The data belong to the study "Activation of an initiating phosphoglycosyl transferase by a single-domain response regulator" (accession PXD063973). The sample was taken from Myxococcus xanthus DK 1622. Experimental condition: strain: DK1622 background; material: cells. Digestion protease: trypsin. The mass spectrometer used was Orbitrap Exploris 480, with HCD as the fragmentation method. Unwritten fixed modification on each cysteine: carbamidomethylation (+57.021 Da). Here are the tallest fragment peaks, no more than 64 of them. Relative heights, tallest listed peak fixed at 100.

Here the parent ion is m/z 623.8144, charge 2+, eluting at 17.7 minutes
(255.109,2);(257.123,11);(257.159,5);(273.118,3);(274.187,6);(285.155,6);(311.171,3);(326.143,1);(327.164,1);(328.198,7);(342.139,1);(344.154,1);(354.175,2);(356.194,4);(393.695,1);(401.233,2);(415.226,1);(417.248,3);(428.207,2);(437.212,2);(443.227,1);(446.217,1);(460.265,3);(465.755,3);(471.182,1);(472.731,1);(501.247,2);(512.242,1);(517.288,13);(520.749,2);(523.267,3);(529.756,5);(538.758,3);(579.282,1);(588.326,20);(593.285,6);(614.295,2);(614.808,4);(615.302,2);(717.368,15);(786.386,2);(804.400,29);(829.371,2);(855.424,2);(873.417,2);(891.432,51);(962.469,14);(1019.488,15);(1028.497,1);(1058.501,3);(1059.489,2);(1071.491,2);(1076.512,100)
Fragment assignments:
- 274.19: y2 +VR
- 460.27: y3 +W
- 517.29: y4 +G
- 588.33: y5 +A
- 717.37: y6 +E
- 804.40: y7 +S
- 891.43: y8 +S
- 446.22: y8++
- 962.47: y9 +A
- 1019.49: y10 +G
- 1076.51: y11 +G
- 538.76: y11++
- 285.16: b4
- 356.19: b5 +A
- 443.23: b6 +S
- 257.16: y2-NH3
- 786.39: y7-H2O
- 393.70: y7-H2O++
- 873.42: y8-H2O
- 437.21: y8-H2O++
- 472.73: y9-H2O++
- 501.25: y10-H2O++
- 1058.50: y11-H2O
- 1059.49: y11-NH3
- 529.76: y11-H2O++
- 512.24: b7-H2O
- 328.20: a5
- 614.81: precursor-H2O++
- 615.30: precursor-NH3++
- 273.12: int. GGAS
Suggested sequence: AVGGASSEAGWVR
Confidence: 99%
Modified residues: none | Calculated monoisotopic mass: 1245.6102 Da | Precursor mass error: +3.2 ppm | Taxon: Myxococcus xanthus | Observed mass: 1245.614 Da | Order taken from the database: A1-V2, V12-R13